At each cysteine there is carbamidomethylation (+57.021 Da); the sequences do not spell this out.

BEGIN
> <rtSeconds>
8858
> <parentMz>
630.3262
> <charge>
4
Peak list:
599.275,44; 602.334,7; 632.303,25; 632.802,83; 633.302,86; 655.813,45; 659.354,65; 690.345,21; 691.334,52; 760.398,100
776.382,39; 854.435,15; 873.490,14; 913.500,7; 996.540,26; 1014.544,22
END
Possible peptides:
#1 VRNNEFDHANLALGIEEAHALGK: 60%
Observed mass: 2517.276 Da
Matched peaks:
691.33 → b12++
655.81 → b11++
599.28 → b10++
776.38 → b14++
854.44 → y8

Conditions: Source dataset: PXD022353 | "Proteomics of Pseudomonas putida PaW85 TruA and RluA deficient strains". Species: Pseudomonas putida KT2440. Recorded for this sample: strain: PaW85 (KT2440 isogenic); material: whole cells; genotype: wild type; medium: M9 glucose + casamino acids; time: mid-log phase. The digest was prepared with trypsin. The experiment used LTQ Orbitrap XL as its mass spectrometer.